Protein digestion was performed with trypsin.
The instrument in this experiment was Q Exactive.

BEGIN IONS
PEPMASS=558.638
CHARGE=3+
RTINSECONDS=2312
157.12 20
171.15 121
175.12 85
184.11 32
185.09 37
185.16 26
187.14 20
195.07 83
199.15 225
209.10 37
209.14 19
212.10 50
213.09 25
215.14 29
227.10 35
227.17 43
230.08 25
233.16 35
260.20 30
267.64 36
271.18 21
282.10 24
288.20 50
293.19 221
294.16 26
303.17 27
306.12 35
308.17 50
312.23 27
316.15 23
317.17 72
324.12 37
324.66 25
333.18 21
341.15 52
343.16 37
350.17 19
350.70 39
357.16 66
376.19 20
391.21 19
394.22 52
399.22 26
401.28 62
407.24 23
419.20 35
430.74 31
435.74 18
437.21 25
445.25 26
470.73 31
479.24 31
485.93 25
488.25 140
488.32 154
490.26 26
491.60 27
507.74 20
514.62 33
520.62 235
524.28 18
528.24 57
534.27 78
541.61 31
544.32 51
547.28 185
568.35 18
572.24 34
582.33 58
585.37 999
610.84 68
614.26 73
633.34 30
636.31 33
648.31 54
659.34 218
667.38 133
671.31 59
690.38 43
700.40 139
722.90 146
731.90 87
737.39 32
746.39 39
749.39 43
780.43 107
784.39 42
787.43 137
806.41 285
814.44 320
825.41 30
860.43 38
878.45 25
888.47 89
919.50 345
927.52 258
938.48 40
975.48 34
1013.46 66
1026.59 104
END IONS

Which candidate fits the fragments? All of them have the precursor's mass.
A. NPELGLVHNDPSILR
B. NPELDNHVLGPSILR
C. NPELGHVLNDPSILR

C: NPELGHVLNDPSILR. Counting the matched b and y ions gives 17 for A, 12 for B and 21 for C.

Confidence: 99%
Identified fragments: 175.12 = y1; 184.11 = a2; 185.09 = internal-PS; 195.07 = b2-NH3; 212.10 = b2; 213.09 = internal-DP; 227.10 = internal-PE; 227.17 = internal-IL; 230.08 = internal-ND; 271.18 = y2-NH3; 288.20 = y2; 293.19 = y5^2+; 294.16 = internal-GHV; 308.17 = internal-LGH; 316.15 = b6-NH3^2+; 324.12 = b3-NH3; 324.66 = b6^2+; 341.15 = b3; 350.70 = y6^2+; 401.28 = y3; 407.24 = internal-LGHV; 430.74 = b8^2+; 479.24 = b9-NH3^2+; 488.32 = y4; 520.62 = y14^3+; 534.27 = internal-PELGH; 568.35 = y5-NH3; 582.33 = y10^2+; 585.37 = y5; 610.84 = y11^2+; 633.34 = internal-PELGHV; 648.31 = b6; 667.38 = y12^2+; 700.40 = y6; 722.90 = y13-H2O^2+; 731.90 = y13^2+; 780.43 = y14^2+; 814.44 = y7; 927.52 = y8; 1026.59 = y9
Likely interfering peptide: VVIFDLQQR (2+, m/z 559.32): 312.23 = b3; 544.32 = y4; 659.34 = y5; 806.41 = y6; 919.50 = y7